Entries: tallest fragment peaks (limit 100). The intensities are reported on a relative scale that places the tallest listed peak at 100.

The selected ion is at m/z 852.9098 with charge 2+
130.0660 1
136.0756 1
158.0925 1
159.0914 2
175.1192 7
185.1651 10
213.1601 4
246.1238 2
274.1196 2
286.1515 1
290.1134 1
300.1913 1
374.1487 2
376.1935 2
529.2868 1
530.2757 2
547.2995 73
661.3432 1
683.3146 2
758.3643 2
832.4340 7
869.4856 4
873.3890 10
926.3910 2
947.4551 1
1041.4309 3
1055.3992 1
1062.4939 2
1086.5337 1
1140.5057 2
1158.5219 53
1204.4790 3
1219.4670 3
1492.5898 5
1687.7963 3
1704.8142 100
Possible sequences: {"MNQLRDN[Deamidated]GIDPFGAR": 0.90}
Modified residues: deamidation on N7; Chemical formula: C71H113N23O24S; Monoisotopic mass: 1703.8050 Da; Precursor error: +0.1 ppm; Share of listed intensity explained: 83%; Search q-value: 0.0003; Source protein: Lysine--tRNA ligase (lysS, P37477); Protein positions: 22-36; Stretches of unproven order: M1-Q3, L4-R5, G8-D10, P11-A14
Identified fragments: y1 +R = 175.1192 | y5 = 547.2995 | y8 +GID = 832.4340 | y9 +N[Deamidated] = 947.4551 | y10 +D = 1062.4939 | b3 +MNQ = 374.1487 | b6 +LRD = 758.3643 | b7 +N[Deamidated] = 873.3890 | b10 +GID = 1158.5219 | y1-17 = 158.0925 | y3-17 = 286.1515 | y5-17 = 530.2757 | b10-18 = 1140.5057 | prec = 1704.8142

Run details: Sampled organism(s): Bacillus subtilis subsp. subtilis str. 168. Experimental condition: strain: 168. The protease used was trypsin. Note that the instrument was Q Exactive.